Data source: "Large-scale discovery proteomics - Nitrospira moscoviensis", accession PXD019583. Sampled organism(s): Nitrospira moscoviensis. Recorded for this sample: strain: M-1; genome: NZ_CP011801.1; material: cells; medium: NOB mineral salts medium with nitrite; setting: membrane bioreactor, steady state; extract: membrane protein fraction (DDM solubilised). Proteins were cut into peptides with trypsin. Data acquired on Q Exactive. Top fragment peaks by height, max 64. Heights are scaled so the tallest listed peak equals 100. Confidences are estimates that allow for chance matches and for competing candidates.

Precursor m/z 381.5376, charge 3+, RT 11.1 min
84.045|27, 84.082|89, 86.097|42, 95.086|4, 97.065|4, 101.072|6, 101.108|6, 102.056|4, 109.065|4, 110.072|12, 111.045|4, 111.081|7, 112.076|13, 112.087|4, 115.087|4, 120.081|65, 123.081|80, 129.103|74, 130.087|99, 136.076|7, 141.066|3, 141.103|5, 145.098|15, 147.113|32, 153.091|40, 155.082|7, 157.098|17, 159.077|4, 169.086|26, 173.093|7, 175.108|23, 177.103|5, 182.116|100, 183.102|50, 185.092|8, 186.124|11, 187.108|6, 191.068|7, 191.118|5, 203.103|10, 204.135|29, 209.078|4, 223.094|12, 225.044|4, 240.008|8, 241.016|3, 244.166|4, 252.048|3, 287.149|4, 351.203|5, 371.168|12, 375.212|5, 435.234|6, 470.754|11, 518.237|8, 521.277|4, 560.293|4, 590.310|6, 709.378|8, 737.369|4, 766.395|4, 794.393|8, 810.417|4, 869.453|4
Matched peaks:
mz,ion
147.113,y1
204.135,y2
351.203,y3
435.234,y7++
470.754,y8++
521.277,y9++
203.103,b2
129.103,y1-H2O
130.087,y1-NH3
186.124,y2-H2O
187.108,y2-NH3
185.092,b2-H2O
175.108,a2
375.212,int. AFR
84.045,Imm-Q-NH3
84.082,Imm-K-NH3
101.072,Imm-Q
101.108,Imm-K
112.087,Imm-R-NH3
120.081,Imm-F
Hits:
* TTAFRQSFGK [99%]
Modifications: none
Elemental formula: C51H79N15O15
Theoretical neutral mass: 1141.5880 Da
Mass error: +2.6 ppm
Share of listed intensity explained: 47%
Bonds covered: 6 of 9
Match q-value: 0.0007
From protein: CDP-diacylglycerol--serine O-phosphatidyltransferase (pssA, A0A0K2G9L6)
Protein's organism: Nitrospira moscoviensis
Observed mass: 1141.591 Da
Order not shown by the fragments: F4-S7